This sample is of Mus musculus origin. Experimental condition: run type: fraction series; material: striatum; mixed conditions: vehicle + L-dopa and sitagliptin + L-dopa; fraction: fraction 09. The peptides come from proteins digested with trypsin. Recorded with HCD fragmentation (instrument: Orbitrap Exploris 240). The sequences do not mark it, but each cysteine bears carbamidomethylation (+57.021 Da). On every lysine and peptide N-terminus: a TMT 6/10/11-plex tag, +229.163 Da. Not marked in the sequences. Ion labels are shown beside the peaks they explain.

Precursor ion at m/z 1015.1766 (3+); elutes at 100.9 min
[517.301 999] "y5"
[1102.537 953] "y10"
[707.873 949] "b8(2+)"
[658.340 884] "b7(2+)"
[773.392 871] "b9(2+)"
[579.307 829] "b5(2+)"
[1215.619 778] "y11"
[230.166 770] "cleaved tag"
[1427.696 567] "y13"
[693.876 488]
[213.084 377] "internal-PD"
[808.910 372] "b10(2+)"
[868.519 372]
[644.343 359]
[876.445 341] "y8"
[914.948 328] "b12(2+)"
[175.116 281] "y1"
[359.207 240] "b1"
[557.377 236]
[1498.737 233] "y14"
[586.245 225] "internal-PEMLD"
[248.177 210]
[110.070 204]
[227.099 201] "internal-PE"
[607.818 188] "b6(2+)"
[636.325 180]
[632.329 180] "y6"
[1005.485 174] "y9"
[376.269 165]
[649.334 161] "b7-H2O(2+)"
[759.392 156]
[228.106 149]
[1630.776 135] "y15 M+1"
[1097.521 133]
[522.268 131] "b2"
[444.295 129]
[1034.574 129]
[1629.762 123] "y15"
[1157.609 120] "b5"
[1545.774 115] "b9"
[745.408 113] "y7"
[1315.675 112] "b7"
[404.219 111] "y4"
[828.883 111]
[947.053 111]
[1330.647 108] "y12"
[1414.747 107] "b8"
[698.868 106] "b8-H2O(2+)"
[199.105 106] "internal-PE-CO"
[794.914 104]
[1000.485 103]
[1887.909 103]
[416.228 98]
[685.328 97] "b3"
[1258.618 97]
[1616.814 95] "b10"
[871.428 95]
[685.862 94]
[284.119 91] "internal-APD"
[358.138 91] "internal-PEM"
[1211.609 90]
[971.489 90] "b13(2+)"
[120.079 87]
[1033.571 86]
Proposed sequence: EYYKN[Deamidated]GTVMAPDLPEMLDLAGTR (near certain)
Mods: deamidation on N5 | Formula: C129[13C]8H217N29[15N]2O42S2 | Precursor error: -12.1 ppm | Matched intensity: 76% | Backbone bonds with an ion: 19 of 22 | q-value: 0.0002 | Protein match: Microtubule-associated protein 2 (Map2, P20357) | Location: 796-818 | Observed mass: 3042.508 Da | Residues the ladder does not order: K4-N5, A20-T22